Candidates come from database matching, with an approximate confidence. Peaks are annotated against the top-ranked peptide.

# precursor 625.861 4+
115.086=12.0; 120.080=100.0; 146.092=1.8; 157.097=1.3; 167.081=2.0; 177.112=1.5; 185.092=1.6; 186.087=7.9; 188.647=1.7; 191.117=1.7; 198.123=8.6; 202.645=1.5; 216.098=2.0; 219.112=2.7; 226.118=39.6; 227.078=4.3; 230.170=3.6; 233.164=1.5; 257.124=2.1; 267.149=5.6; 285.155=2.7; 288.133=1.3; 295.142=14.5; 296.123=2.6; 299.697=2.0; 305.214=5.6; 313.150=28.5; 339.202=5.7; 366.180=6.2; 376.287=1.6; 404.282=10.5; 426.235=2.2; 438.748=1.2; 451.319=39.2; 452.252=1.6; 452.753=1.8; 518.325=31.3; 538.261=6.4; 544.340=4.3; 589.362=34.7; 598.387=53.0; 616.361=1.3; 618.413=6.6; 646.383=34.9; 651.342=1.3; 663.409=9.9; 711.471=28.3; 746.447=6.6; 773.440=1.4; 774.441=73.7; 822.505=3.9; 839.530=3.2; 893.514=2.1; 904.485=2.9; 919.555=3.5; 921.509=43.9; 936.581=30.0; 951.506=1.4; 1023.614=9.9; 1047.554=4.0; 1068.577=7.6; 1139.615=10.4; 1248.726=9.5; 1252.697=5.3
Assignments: 120.080 imm F | 774.441 b5 | 598.387 y2 | 921.509 b6 | 226.118 internal PQ | 451.319 y1 | 646.383 b4 | 589.362 b3 | 518.325 b2 | 936.581 y5 | 313.150 internal PQS | 711.471 y3 | 295.142 internal FF | 404.282 b1 | 1139.615 b8 | 1023.614 y6 | 1248.726 y8 | 198.123 internal PQ-CO | 186.087 internal NA | 1068.577 b7 | 746.447 a5 | 538.261 internal PQSPQ | 366.180 internal FFA | 339.202 internal LPQ | 267.149 internal FF-CO | 305.214 whole tag | 1252.697 b9 | 822.505 y4-NH3 | 919.555 y5-NH3 | 839.530 y4 | 904.485 b6-NH3 | 219.112 internal FA | 426.235 internal LPQS | 893.514 a6 | 257.124 internal AGQ | 299.697 y2^2 | 167.081 internal SP-H2O | 216.098 internal QS | 191.117 internal FA-CO | 185.092 internal SP | 376.287 a1 | 157.097 internal SP-CO | 651.342 internal PQSPQL
ID: [+304.2071]-VNAGQFFALPQSPQLFK[+304.2071]
How sure: 0.99
Not ruled out: none found
Elemental formula: C106[13C]14H184N24[15N]4O29; Calculated mass: 2499.4135 Da; Cleavages seen: 15 of 16; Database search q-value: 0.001; Observed mass: 2499.415 Da

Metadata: Enzymatic digestion was performed using trypsin. Acquisition was done on Orbitrap Exploris 480. Peaks come from MaxQuant's processed lists, in which most multiply charged fragments are given as 1+.